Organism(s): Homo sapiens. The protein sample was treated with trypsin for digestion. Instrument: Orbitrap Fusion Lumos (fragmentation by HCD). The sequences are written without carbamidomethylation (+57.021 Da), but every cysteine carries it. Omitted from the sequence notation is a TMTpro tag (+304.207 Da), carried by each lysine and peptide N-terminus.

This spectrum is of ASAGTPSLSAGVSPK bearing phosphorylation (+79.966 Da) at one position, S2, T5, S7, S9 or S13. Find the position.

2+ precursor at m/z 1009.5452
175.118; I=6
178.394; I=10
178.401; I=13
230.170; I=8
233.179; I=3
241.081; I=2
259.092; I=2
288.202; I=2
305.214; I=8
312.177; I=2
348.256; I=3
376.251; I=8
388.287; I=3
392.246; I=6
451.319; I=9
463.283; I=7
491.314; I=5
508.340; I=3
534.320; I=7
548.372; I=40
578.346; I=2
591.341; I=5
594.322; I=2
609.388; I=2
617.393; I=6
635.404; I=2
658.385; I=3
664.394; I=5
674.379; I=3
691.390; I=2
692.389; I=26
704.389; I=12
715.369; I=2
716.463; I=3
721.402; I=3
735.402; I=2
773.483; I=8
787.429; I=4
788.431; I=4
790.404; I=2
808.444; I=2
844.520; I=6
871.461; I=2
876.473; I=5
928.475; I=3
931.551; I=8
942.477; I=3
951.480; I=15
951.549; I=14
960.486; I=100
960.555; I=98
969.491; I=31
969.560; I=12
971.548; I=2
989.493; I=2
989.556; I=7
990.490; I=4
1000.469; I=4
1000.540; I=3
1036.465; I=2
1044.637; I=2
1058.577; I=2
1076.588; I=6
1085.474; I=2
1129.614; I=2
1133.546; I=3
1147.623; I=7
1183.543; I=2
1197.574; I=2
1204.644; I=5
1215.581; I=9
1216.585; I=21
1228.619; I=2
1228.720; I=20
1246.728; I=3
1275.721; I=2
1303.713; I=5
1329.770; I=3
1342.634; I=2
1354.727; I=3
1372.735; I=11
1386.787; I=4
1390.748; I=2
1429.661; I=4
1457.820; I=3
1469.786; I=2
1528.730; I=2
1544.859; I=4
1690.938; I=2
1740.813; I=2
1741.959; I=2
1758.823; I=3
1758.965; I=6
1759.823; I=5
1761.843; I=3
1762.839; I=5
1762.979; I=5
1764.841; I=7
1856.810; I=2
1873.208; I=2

The evidence from b9 at 1076.588, b10 at 1147.623 and b12 at 1303.713 fits S13 and not S9. Ion(s) b8 at 989.556, b9 at 1076.588 and b10 at 1147.623: match for S13, no match for S7. Ion evidence (b5 at 692.389, b8 at 989.556 and b10 at 1147.623) fits S13, not T5. So it is S13: ASAGTPSLSAGVS(+79.97)PK.

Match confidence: 99%
Assignments:
305.214 → whole tag
348.256 → a1
376.251 → b1
451.319 → y1
463.283 → b2
534.320 → b3
548.372 → y2
591.341 → b4
617.393 → y3-H3PO4
664.394 → a5
674.379 → b5-H2O
692.389 → b5
715.369 → y3
716.463 → y4-H3PO4
773.483 → y5-H3PO4
844.520 → y6-H3PO4
871.461 → y5
876.473 → b7
931.551 → y7-H3PO4
960.555 → p-H3PO4++
971.548 → b8-H2O
989.556 → b8
1000.540 → p-H2O++
1044.637 → y8-H3PO4
1058.577 → b9-H2O
1076.588 → b9
1129.614 → b10-H2O
1147.623 → b10
1204.644 → b11
1228.720 → y10-H3PO4
1275.721 → a12
1303.713 → b12
1329.770 → y11-H3PO4
1372.735 → b13-H3PO4
1386.787 → y12-H3PO4
1457.820 → y13-H3PO4
1469.786 → b14-H3PO4
1544.859 → y14-H3PO4